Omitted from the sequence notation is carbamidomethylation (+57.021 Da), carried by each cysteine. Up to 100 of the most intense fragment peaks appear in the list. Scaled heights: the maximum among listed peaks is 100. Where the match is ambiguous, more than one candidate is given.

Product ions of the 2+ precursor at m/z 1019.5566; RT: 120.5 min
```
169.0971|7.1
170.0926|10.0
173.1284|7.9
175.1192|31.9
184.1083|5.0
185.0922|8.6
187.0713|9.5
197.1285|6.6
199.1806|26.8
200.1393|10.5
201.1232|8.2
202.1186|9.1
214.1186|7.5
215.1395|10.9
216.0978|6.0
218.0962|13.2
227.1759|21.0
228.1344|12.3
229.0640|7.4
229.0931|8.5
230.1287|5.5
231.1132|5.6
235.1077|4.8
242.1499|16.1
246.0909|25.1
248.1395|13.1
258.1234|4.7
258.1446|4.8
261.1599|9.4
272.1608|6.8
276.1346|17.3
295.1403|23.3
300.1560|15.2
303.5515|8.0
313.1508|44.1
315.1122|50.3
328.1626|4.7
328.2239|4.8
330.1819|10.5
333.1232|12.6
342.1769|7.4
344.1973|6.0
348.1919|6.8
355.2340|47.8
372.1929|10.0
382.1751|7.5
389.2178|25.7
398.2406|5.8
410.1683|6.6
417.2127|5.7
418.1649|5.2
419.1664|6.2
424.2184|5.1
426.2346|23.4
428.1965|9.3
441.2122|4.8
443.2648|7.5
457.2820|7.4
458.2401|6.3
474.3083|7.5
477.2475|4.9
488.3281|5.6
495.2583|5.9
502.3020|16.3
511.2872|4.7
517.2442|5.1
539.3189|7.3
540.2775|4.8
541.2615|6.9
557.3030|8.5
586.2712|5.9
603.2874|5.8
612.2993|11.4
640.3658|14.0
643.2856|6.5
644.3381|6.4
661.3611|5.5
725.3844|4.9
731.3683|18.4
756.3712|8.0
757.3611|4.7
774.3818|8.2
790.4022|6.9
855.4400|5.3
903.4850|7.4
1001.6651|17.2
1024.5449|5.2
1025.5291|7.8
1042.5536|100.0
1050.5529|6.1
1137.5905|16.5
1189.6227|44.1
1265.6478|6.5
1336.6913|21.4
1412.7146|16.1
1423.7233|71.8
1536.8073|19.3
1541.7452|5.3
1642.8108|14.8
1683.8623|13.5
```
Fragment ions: 175.1192 [y1 +R], 557.3030 [y5], 644.3381 [y6 +S], 731.3683 [y7 +S], 1042.5536 [y10 +PTI], 1189.6227 [y11 +F], 1336.6913 [y12 +F], 1423.7233 [y13 +S], 1536.8073 [y14 +I], 1683.8623 [y15 +F], 227.1759 [b2 +LI], 355.2340 [b3 +Q], 502.3020 [b4 +F], 540.2775 [y5-17], 1024.5449 [y10-18], 1025.5291 [y10-17], 199.1806 [a2], 474.3083 [a4], 330.1819 [int(FIS-18)], 348.1919 [int(FIS)], 382.1751 [int(SFF)], 389.2178 [int(IQF)], 495.2583 [int(FISF)]
Peptide matches: {"LIQFISFFPTISSGPIDR": "99%"}
Modified residues: none | Precursor mass error: +2.5 ppm | Matched intensity: 41% | Bond coverage: 11 of 17 | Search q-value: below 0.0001 | Observed mass: 2037.099 Da

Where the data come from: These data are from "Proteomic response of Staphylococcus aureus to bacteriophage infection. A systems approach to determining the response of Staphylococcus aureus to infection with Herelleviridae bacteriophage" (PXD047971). Sample species: Staphylococcus aureus. Experimental condition: strain: SA191REV (sequence type 239); material: cells; medium: LB. Digested with trypsin. MS instrument: Q Exactive HF.